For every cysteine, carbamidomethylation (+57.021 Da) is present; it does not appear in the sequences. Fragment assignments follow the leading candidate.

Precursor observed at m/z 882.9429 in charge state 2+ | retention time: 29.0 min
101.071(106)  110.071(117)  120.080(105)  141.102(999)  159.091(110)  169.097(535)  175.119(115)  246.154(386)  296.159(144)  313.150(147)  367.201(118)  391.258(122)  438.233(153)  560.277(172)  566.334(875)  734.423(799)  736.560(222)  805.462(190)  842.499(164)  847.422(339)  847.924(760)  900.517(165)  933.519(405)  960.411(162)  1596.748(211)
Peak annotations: 566.334 [y5], 734.423 [y7], 805.462 [y8], 933.519 [y10], 847.422 [y17(2+)], 169.097 [b2], 367.201 [b4], 438.233 [b5], 960.411 [b10], 141.102 [a2], 296.159 [int PPT], 313.150 [int PSQ], 101.071 [imm. Q]
Candidate sequences:
1. APPTACYAGAAPAPSQVK(+8)	highly likely, 90%
Modifications: a heavy SILAC label on K18
Calculated monoisotopic mass: 1763.8756 Da
Mass error: -2.5 ppm
Intensity explained: 65%
Cleavages seen: 8 of 17
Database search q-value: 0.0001
Protein match: CCAAT/enhancer-binding protein beta (CEBPB, P17676)

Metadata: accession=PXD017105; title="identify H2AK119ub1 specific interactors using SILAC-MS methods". Organism(s): Homo sapiens. Recorded for this sample: strain: HEK293T; material: nuclear extract pull-down; extract: mononucleosome pull-down, in-gel digest; bait: H2AK119ub1 mononucleosome and unmodified H2A mononucleosome mixed. The digestion used trypsin. Instrument: Q Exactive; fragmentation: HCD.